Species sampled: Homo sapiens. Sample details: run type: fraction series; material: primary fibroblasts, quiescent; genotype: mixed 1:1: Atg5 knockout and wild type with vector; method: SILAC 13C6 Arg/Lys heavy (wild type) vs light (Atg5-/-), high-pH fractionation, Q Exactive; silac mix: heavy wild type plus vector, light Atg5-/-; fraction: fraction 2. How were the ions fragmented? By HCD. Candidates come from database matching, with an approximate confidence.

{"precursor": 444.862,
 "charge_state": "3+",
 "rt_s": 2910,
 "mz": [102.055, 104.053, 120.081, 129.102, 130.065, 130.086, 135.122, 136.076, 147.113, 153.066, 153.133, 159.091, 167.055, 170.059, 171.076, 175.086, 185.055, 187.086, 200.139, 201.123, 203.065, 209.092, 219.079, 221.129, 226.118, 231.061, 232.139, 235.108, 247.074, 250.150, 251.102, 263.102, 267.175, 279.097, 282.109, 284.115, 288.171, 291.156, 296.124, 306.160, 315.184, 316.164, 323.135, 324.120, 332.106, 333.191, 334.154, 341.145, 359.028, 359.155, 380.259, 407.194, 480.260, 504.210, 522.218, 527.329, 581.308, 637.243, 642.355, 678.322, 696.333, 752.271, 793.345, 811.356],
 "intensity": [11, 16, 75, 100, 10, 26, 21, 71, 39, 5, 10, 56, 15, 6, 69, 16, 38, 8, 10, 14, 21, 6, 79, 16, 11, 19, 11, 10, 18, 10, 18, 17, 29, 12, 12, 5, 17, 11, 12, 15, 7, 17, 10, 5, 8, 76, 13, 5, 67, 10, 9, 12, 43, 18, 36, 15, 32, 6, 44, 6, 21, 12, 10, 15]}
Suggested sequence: DDKYN[+0.9840]DTFWK - very strong
Modified residues: deamidation on N5
Calculated monoisotopic mass: 1331.5670 Da
Source protein: Endoplasmin (HSP90B1, P14625)
Residues: 477-486
Measured neutral mass: 1331.564 Da
Residues the ladder does not order: none
Peak annotations: 120.081 immonium F, 129.102 y1-H2O, 130.086 y1-NH3, 136.076 immonium Y, 147.113 y1, 159.091 immonium W, 171.076 b3-H2O++, 203.065 a2, 231.061 b2, 251.102 int YN[+0.9840]-CO, 279.097 int YN[+0.9840], 291.156 y4++, 306.160 int FW-CO, 316.164 y2-NH3, 332.106 int N[+0.9840]DT, 333.191 y2, 334.154 int FW, 341.145 b3-H2O, 359.155 b3, 407.194 int DKY, 480.260 y3, 504.210 b4-H2O, 522.218 b4, 581.308 y4, 637.243 b5, 678.322 y5-H2O, 696.333 y5, 752.271 b6, 793.345 y6-H2O, 811.356 y6